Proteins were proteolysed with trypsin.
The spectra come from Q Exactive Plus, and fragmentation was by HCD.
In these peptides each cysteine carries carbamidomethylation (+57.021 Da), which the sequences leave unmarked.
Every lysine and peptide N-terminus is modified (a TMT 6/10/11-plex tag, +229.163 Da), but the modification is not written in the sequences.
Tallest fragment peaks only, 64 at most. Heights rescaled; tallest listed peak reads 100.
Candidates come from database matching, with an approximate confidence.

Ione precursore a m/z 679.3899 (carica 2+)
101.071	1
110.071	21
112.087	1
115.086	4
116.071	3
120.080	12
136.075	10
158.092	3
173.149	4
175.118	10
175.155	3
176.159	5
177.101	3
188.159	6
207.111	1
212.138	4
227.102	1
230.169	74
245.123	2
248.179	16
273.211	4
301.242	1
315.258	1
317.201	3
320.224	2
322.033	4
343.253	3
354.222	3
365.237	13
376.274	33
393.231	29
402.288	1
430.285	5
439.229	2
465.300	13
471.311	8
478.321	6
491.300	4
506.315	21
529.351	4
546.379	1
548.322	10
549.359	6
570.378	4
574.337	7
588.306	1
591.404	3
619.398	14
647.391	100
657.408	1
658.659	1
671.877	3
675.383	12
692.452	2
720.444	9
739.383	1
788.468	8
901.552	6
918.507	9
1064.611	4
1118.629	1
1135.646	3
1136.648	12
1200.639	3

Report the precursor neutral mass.
Multiplying (m/z − 1.00728) by 2 gives a neutral mass of 1356.765 Da.

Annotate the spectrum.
[(376.274, "y1 +K"), (491.300, "y2 +D"), (739.383, "y4 +TM[+15.9949]"), (393.231, "b1 +Y"), (506.315, "b2 +L"), (619.398, "b3 +L"), (720.444, "b4 +T"), (574.337, "y3-CH4SO"), (675.383, "y4-CH4SO"), (788.468, "y5-CH4SO"), (901.552, "y6-CH4SO"), (918.507, "b6-CH4SO"), (365.237, "a1"), (478.321, "a2"), (591.404, "a3"), (692.452, "a4"), (647.391, "precursor-CH4SO++"), (136.075, "imm Y"), (230.169, "intact tag")]

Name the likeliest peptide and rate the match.
1. YLLTM[+15.9949]DK, probability 99%

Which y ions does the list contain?
y1, y2 and y4.